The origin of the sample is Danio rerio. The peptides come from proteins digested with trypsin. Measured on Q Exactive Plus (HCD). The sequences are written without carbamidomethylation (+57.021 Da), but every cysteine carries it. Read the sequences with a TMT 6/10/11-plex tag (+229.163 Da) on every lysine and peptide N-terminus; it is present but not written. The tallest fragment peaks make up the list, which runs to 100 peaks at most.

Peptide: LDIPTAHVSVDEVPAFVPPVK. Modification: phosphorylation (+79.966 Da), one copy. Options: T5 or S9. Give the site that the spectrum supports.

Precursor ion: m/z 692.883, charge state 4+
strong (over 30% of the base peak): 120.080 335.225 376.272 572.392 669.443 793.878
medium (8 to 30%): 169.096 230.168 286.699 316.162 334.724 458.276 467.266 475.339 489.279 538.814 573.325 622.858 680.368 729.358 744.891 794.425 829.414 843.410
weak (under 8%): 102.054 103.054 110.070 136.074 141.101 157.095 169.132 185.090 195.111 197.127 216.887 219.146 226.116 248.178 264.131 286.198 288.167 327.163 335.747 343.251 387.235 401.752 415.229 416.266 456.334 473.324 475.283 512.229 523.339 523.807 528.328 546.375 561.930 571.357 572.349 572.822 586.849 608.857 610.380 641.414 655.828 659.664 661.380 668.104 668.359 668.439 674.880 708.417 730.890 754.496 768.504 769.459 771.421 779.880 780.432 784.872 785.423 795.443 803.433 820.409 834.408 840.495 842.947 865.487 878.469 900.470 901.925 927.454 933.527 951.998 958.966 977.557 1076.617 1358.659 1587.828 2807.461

Site assignment: S9 (LDIPTAHVS(+79.97)VDEVPAFVPPVK). A fit to b7 2+ at 489.279, b8 2+ at 538.814 and b6 at 840.495 is obtained with S9 and not with T5.

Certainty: very strong, 99%
Annotated peaks:
102.054 → imm. E
110.070 → imm. H
120.080 → imm. F
141.101 → internal PA-CO
169.096 → internal PA
169.132 → internal VP-CO
195.111 → internal PP
197.127 → internal VP
230.168 → tag ion
286.699 → y3 2+
316.162 → internal PAF
335.225 → y4 2+
343.251 → b1
376.272 → y1
415.229 → internal VPAF
458.276 → b2
475.339 → y2
489.279 → b7 2+
538.814 → b8 2+
571.357 → b3
572.392 → y3
573.325 → b9-H3PO4 2+
622.858 → b10-H3PO4 2+
669.443 → y4
680.368 → b11-H3PO4 2+
729.358 → b11 2+
744.891 → b12-H3PO4 2+
768.504 → y5
769.459 → b5
784.872 → b12-H2O 2+
793.878 → b12 2+
794.425 → b13-H3PO4 2+
834.408 → b13-H2O 2+
840.495 → b6
842.947 → b14-H3PO4 2+
843.410 → b13 2+
878.469 → b15-H3PO4 2+
927.454 → b15 2+
951.998 → b16-H3PO4 2+
977.557 → b7
1076.617 → b8
1587.828 → b13-H3PO4